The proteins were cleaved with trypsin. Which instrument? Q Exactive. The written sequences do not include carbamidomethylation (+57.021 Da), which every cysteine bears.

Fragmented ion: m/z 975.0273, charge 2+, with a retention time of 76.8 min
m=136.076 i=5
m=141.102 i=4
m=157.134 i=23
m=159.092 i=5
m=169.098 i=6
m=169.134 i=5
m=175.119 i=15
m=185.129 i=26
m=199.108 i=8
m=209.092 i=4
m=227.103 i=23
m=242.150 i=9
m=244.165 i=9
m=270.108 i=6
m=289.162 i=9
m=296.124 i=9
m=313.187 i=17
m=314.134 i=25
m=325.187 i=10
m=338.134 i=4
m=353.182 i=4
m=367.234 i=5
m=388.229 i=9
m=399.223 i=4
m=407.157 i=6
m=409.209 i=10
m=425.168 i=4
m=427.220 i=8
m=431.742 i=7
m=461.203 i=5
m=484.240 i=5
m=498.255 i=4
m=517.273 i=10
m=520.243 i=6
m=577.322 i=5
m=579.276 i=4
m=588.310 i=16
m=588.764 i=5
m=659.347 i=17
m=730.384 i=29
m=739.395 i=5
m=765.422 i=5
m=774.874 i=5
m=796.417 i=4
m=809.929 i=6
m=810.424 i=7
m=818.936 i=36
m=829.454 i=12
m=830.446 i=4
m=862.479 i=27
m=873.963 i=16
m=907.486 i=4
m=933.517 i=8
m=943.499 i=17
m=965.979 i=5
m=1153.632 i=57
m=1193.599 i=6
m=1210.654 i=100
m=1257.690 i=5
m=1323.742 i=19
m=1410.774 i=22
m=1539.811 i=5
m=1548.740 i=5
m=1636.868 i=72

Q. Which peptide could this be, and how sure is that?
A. {"ALQPESLGPLNVAAAEVNR": 0.99}

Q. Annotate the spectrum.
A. 175.119 y1, 289.162 y2, 388.229 y3, 517.273 y4, 588.310 y5, 659.347 y6, 730.384 y7, 829.454 y8, 943.499 y9, 1153.632 y11, 577.322 y11++, 1210.654 y12, 1323.742 y13, 1410.774 y14, 1539.811 y15, 1636.868 y16, 818.936 y16++, 185.129 b2, 313.187 b3, 739.395 b7, 796.417 b8, 809.929 y16-H2O++, 810.424 y16-NH3++, 873.963 y17-H2O++, 157.134 a2, 199.108 internal PE-CO, 209.092 internal PE-H2O, 227.103 internal PE, 242.150 internal LQ, 296.124 internal PES-H2O, 314.134 internal PES, 325.187 internal PLN, 427.220 internal PESL, 484.240 internal PESLG

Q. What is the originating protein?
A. tRNA pseudouridine synthase D (truD, Q1D5D5), residues 114 to 132.

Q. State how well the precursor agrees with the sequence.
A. Error +1.2 ppm vs. calculated m/z 975.0262.

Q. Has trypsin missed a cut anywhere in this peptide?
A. No site was missed.

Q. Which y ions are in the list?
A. y1, y2, y3, y4, y5, y6, y7, y8, y9, y11, y12, y13, y14, y15 and y16.